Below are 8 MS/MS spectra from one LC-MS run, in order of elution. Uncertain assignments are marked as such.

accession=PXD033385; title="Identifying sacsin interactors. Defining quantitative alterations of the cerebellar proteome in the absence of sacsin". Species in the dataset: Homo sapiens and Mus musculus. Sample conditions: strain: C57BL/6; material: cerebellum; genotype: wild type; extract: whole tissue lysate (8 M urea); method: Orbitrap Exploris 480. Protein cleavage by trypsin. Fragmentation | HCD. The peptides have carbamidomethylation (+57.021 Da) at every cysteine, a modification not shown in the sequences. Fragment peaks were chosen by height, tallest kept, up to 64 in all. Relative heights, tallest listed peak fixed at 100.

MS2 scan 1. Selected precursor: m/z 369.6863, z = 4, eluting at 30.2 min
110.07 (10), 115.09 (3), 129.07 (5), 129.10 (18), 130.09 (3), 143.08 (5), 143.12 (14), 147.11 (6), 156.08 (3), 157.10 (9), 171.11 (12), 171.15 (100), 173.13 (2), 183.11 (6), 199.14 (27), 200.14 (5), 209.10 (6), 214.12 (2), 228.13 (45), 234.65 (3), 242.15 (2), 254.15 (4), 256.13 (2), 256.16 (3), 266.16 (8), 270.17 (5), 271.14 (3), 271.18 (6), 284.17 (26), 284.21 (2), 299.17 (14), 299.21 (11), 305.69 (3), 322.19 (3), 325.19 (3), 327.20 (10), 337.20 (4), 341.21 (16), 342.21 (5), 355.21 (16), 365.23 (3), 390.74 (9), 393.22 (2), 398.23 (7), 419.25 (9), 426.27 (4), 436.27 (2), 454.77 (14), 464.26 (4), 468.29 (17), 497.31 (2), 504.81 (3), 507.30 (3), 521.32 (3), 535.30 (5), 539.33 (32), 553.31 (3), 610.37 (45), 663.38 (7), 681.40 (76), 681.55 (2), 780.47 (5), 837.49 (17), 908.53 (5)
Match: SGGAAQDYWALAHK at M+1
Assignment confidence: probable
Modified residues: none
Stretches of unproven order: S1-W9
Identified fragments:
539.33  y_5
284.17  y_2
129.10  y_1-H2O
468.29  y_4
355.21  y_3
110.07  immonium H
266.16  y_2-H2O
147.11  y_1
337.20  y_3-H2O
234.65  y_4²⁺
130.09  y_1-NH3

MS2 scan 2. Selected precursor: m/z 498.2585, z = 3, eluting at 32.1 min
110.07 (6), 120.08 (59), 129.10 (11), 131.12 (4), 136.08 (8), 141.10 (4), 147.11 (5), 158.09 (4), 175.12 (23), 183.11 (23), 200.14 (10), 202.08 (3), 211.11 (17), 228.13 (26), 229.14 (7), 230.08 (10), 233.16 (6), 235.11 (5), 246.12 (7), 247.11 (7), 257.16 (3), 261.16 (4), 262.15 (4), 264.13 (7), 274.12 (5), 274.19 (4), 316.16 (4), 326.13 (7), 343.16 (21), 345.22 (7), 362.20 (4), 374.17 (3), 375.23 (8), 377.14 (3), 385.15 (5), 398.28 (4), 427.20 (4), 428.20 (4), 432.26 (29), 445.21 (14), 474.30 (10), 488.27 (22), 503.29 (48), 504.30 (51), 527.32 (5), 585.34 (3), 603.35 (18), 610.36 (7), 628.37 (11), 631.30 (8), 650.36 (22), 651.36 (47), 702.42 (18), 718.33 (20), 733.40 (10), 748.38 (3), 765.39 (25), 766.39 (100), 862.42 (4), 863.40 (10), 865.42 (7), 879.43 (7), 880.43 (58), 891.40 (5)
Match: KGVLETFSGT[-18.0106]ETNK
Assignment confidence: possible
Alternatives: KGVLETFSGTE[-18.0106]TNK [unlikely]; KGVLETFS[-18.0106]GTETNK [unlikely]
Identified fragments for the first candidate:
120.08  immonium F
718.33  y_7
628.37  b_6
129.10  y_1-H2O
631.30  y_6
246.12  y_4²⁺
610.36  b_6-H2O
865.42  y_8
527.32  b_5
147.11  y_1
316.16  y_6²⁺
362.20  y_3
398.28  b_4
261.16  y_2

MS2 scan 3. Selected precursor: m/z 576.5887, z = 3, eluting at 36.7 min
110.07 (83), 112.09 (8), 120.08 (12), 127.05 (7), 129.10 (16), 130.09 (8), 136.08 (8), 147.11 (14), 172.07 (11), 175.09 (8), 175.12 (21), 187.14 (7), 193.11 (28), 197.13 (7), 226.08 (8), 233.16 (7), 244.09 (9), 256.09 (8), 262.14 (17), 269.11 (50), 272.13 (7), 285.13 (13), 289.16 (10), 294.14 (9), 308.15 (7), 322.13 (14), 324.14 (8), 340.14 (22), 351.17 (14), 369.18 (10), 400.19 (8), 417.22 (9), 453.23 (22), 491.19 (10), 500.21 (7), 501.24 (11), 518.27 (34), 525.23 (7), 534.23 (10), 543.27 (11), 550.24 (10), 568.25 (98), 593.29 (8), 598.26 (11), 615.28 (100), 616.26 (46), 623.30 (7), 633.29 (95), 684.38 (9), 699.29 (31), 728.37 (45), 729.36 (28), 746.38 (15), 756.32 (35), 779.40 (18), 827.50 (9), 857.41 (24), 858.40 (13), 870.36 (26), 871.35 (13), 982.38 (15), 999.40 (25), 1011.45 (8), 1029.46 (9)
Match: no confident match

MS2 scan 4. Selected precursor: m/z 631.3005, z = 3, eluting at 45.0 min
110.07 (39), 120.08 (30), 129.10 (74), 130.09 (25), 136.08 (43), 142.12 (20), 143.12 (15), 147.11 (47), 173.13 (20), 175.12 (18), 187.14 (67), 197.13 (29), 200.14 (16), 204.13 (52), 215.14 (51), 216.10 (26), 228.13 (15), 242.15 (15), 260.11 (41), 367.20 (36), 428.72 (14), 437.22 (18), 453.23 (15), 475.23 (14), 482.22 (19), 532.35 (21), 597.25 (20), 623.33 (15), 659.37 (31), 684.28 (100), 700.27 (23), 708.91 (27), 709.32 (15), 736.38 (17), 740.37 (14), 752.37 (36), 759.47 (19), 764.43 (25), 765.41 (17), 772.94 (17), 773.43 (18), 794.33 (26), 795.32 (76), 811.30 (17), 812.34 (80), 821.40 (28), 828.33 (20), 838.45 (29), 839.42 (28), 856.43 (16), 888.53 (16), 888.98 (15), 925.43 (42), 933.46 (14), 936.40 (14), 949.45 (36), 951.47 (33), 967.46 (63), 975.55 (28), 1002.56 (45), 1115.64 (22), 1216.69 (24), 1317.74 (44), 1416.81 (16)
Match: W[+15.9949]LHGLESQIQSDDYGK
Assignment confidence: possible
Alternatives: WLH[+15.9949]GLESQIQSDDYGK [unlikely]
Identified fragments for the first candidate:
684.28  y_6
812.34  y_7
795.32  y_7-NH3
129.10  y_1-H2O
967.46  b_8
204.13  y_2
147.11  y_1
136.08  immonium Y
925.43  y_8
110.07  immonium H
752.37  b_6
367.20  y_3
949.45  b_8-H2O
821.40  b_7-H2O
794.33  y_7-H2O
216.10  internal SQ
130.09  y_1-NH3
597.25  y_5
482.22  y_4
623.33  b_5
453.23  b_3
242.15  internal QI
475.23  b_8-H2O²⁺

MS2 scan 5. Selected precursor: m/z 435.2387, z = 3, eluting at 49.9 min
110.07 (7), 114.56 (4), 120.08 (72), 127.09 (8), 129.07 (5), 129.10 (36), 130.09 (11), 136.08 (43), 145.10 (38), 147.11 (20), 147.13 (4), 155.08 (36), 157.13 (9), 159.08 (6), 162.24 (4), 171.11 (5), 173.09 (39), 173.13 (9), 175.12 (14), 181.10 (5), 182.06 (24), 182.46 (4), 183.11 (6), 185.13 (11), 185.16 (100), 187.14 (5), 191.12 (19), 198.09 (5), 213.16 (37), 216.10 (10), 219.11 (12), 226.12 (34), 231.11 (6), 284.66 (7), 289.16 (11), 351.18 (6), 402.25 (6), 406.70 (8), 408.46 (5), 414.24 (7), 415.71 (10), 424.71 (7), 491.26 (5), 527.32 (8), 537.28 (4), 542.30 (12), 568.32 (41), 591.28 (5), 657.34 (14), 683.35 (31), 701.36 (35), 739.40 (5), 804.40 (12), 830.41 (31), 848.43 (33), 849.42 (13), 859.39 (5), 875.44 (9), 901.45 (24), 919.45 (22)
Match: VLATAFDT[-18.0106]TLGGR
Assignment confidence: possible
Alternatives: VLATAFDTT[-18.0106]LGGR [possible]; VLATAFD[-18.0106]TTLGGR [unlikely]
Identified fragments for the first candidate:
185.16  a_2
120.08  immonium F
568.32  y_6-H2O
173.09  internal AT
145.10  internal AT-CO
213.16  b_2
155.08  internal AT-H2O
701.36  y_7
848.43  y_8
683.35  y_7-H2O
830.41  y_8-H2O
901.45  y_9-H2O
919.45  y_9
191.12  internal AF-CO
175.12  y_1
219.11  internal AF
289.16  y_3
185.13  internal LA
415.71  y_8-H2O²⁺
157.13  internal LA-CO
284.66  y_6-H2O²⁺
424.71  y_8²⁺
351.18  y_7²⁺
402.25  y_4
171.11  internal LG
537.28  y_11-H2O²⁺

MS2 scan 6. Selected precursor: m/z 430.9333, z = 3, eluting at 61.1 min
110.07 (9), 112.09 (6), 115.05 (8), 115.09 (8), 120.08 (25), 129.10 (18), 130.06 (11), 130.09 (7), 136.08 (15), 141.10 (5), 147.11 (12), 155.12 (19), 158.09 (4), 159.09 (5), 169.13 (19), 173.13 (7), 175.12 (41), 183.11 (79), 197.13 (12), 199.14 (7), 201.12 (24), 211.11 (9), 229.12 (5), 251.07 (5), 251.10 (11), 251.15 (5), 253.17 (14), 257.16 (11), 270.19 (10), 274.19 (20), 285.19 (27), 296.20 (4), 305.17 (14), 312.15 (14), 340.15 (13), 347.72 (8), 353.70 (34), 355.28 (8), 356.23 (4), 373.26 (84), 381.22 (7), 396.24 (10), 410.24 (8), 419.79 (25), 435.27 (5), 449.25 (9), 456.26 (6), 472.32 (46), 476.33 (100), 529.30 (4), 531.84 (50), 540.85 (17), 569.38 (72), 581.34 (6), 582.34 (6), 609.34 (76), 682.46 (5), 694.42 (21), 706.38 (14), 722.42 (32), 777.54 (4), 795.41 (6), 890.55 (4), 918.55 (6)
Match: DLE[-18.0106]IRIPVVVR
Assignment confidence: likely
Alternatives: D[-18.0106]LEIRIPVVVR [unlikely]
Identified fragments for the first candidate:
476.33  y_8²⁺
373.26  y_3
609.34  b_5
569.38  y_5
531.84  y_9²⁺
472.32  y_4
175.12  y_1
722.42  b_6
285.19  y_5²⁺
419.79  y_7²⁺
201.12  a_2
694.42  a_6
274.19  y_2
169.13  internal PV-CO
305.17  b_5²⁺
312.15  a_3
340.15  b_3
197.13  internal PV
257.16  y_2-NH3
270.19  internal IR
211.11  b_2-H2O
410.24  b_7²⁺
199.14  internal VV
381.22  internal E[-18.0106]IR
918.55  b_8
581.34  a_5
112.09  immonium R-NH3
229.12  b_2
682.46  y_6
158.09  y_1-NH3
296.20  internal PVV
890.55  a_8
356.23  y_3-NH3

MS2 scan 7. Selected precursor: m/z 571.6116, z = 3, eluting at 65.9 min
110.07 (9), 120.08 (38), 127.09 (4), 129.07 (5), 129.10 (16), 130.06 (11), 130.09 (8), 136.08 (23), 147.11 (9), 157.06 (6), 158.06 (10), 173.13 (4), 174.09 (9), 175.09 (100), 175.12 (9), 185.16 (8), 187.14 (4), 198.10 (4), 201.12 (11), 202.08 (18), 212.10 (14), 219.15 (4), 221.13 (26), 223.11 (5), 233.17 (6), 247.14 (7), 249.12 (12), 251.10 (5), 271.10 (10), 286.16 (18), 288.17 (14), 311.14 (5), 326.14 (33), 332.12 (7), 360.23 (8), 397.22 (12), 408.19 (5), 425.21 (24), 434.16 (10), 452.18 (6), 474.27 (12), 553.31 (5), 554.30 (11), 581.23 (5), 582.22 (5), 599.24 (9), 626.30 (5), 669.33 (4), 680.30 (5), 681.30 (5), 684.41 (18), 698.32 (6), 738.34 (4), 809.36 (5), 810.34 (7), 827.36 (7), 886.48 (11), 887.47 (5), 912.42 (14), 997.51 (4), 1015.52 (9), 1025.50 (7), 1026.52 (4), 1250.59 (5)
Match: NSSYFVEW[+15.9949]IPNNVK
Assignment confidence: probable
Modified residues: oxidation on W8
Stretches of unproven order: N1-S2, S3-Y4, N12-V13
Identified fragments:
120.08  immonium F
326.14  internal PNN
136.08  immonium Y
286.16  y_5²⁺
202.08  b_2
684.41  y_6
129.10  y_1-H2O
474.27  y_4
554.30  y_5-NH3
886.48  y_7
434.16  b_4-H2O
271.10  b_3-H2O
174.09  a_2
147.11  y_1
599.24  b_5
1015.52  y_8
360.23  y_3
130.09  y_1-NH3
827.36  b_7
810.34  b_7-NH3
698.32  b_6
452.18  b_4
681.30  b_6-NH3
809.36  b_7-H2O
582.22  b_5-NH3
680.30  b_6-H2O
581.23  b_5-H2O
997.51  y_8-H2O

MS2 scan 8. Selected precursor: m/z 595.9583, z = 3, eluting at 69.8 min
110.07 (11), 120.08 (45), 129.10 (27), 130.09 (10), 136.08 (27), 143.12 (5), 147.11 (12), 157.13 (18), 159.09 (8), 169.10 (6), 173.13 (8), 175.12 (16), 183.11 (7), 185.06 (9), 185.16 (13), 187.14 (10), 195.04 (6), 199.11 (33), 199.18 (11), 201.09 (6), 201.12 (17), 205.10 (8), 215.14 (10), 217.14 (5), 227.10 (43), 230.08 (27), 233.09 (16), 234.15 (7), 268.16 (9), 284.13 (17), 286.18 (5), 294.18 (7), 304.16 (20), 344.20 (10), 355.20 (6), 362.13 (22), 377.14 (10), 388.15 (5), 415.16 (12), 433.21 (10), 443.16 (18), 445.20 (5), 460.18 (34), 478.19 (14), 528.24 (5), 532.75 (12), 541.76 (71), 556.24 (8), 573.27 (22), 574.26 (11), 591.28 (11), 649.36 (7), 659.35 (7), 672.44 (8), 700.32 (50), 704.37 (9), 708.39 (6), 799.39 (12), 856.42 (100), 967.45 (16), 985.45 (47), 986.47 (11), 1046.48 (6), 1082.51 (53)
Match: DNFTLIPEGVN[-17.0265]GIEER
Assignment confidence: likely
Identified fragments:
856.42  y_8
541.76  y_10²⁺
1082.51  y_10
700.32  y_6
985.45  y_9
120.08  immonium F
227.10  internal PE
460.18  b_4-H2O
199.11  internal PE-CO
230.08  b_2
573.27  b_5-H2O
304.16  y_2
284.13  internal PEG
967.45  y_9-H2O
175.12  y_1
478.19  b_4
799.39  y_7
532.75  y_10-H2O²⁺
591.28  b_5
215.14  internal TL
187.14  internal TL-CO
377.14  b_3
433.21  y_3
704.37  b_6